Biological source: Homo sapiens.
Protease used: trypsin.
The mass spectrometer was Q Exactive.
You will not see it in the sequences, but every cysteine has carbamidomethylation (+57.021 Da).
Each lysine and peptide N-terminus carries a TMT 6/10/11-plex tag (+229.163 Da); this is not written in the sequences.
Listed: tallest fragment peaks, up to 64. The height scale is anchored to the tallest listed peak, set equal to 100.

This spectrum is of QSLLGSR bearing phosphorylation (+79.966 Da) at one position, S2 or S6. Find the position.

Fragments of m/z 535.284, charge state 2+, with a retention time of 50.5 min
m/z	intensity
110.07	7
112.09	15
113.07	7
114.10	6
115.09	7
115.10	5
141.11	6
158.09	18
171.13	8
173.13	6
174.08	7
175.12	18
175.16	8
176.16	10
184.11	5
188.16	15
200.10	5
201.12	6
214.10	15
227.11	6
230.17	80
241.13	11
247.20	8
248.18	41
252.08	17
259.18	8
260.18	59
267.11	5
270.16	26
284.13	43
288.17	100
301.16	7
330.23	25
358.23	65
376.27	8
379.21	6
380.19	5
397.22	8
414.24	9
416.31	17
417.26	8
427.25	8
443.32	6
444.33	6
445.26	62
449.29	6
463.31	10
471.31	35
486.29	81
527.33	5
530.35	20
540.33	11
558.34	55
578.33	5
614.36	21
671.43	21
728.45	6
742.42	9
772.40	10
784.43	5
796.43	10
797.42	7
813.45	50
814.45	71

The modification must be on S6, not on S2, to fit b2 at 445.26, b3 at 558.34 and b4 at 671.43. The modification is assigned to S6: QSLLGS[Phospho]R.

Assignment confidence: confident
Labelled peaks: 175.12 -> y1 | 358.23 -> b1 | 445.26 -> b2 | 558.34 -> b3 | 671.43 -> b4 | 728.45 -> b5 | 158.09 -> y1-NH3 | 301.16 -> y3-H3PO4 | 414.24 -> y4-H3PO4 | 527.33 -> y5-H3PO4 | 614.36 -> y6-H3PO4 | 427.25 -> b2-H2O | 540.33 -> b3-H2O | 330.23 -> a1 | 417.26 -> a2 | 530.35 -> a3 | 486.29 -> p-H3PO4++ | 112.09 -> Imm-R-NH3 | 230.17 -> cleaved tag